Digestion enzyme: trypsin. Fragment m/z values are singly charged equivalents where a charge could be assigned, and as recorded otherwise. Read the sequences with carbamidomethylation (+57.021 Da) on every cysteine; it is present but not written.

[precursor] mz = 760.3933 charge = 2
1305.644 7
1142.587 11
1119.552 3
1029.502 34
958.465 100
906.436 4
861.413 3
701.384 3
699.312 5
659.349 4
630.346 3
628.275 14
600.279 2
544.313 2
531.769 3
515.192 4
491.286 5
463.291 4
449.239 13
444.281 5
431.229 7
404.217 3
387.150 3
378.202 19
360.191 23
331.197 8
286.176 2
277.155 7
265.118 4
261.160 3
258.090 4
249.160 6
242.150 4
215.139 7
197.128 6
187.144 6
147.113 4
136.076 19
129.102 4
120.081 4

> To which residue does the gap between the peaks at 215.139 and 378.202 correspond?
The match is tyrosine (Y): gap 163.063, residue mass 163.063.

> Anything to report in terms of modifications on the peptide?
The answer is no.

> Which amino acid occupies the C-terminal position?
That is lysine (K).

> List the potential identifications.
- ITYLAPCAGELPSK | confident

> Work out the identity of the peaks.
y(1)-H2O 129.102 | immonium Y 136.076 | y(1) 147.113 | a(2) 187.144 | b(2)-H2O 197.128 | b(2) 215.139 | internal-YL-CO 249.160 | internal-PC 258.090 | internal-TY 265.118 | internal-YL 277.155 | y(3) 331.197 | b(3)-H2O 360.191 | b(3) 378.202 | y(4) 444.281 | internal-TYLA 449.239 | a(4) 463.291 | b(4) 491.286 | internal-PCAGE 515.192 | b(5)-H2O 544.313 | internal-PCAGEL 628.275 | y(6) 630.346 | y(7) 701.384 | y(8) 861.413 | y(9) 958.465 | y(10) 1029.502 | y(11) 1142.587 | y(12) 1305.644

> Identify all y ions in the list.
y1, y3, y4, y6, y7, y8, y9, y10, y11 and y12.